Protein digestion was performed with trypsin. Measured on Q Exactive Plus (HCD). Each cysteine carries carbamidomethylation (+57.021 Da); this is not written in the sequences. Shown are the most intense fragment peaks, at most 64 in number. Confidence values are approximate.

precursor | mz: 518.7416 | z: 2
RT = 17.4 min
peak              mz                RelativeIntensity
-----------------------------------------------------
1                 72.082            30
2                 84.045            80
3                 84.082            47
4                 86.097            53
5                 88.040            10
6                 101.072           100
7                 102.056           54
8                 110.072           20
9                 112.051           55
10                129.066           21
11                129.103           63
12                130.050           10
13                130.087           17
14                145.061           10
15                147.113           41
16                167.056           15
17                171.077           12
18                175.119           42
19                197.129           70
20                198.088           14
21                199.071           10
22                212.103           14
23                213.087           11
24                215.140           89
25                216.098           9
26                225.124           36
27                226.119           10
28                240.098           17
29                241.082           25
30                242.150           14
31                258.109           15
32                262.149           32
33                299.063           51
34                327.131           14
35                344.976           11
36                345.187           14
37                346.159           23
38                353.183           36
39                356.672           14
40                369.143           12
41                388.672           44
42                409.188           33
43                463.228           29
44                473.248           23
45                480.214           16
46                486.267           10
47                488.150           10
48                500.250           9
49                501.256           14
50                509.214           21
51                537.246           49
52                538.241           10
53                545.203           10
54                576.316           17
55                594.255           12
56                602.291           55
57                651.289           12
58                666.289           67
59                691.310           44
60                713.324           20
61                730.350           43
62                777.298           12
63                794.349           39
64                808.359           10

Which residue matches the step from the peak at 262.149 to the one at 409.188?
Observed 147.039, residue mass 147.035, matched to methionine (M) with oxidation.

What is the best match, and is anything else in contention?
ELQEQM(ox)SR (99%)

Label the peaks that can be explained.
175.119 -> y(1), 262.149 -> y(2), 409.188 -> y(3), 537.246 -> y(4), 666.289 -> y(5), 794.349 -> y(6), 345.187 -> y(3)-CH4SO, 473.248 -> y(4)-CH4SO, 602.291 -> y(5)-CH4SO, 730.350 -> y(6)-CH4SO, 388.672 -> y(6)-H2O(2+), 225.124 -> b(2)-H2O, 353.183 -> b(3)-H2O, 102.056 -> a(1), 215.140 -> a(2), 84.045 -> immonium E-H2O, 86.097 -> immonium L/I, 101.072 -> immonium Q

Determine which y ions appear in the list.
y1, y2, y3, y4, y5 and y6.